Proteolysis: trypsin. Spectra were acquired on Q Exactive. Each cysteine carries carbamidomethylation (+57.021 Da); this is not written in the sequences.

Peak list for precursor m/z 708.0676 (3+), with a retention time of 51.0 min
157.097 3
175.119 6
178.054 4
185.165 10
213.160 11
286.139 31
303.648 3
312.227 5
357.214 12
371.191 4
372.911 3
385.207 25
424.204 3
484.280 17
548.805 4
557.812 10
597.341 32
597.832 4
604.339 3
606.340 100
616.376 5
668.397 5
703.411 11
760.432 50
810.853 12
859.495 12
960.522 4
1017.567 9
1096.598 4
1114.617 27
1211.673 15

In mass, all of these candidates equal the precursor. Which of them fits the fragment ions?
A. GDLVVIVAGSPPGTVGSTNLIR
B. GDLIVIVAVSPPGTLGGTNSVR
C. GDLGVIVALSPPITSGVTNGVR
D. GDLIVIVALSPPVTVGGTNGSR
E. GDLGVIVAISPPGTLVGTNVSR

Answer: A
Matches among the b and y ions: 13 for A, 2 for B, 2 for C, 2 for D and 2 for E.

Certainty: confident
Peak assignments:
157.097	internal-VG
175.119	y1
185.165	internal-LV-CO
213.160	internal-LV
286.139	b3
312.227	internal-LVV
357.214	a4
385.207	b4
484.280	b5
548.805	y11-H2O²⁺
557.812	y11²⁺
597.341	y12-H2O²⁺
597.832	y12-NH3²⁺
606.340	y12²⁺
616.376	y5
703.411	y6
760.432	y7
859.495	y8
1017.567	y10
1096.598	y11-H2O
1114.617	y11
1211.673	y12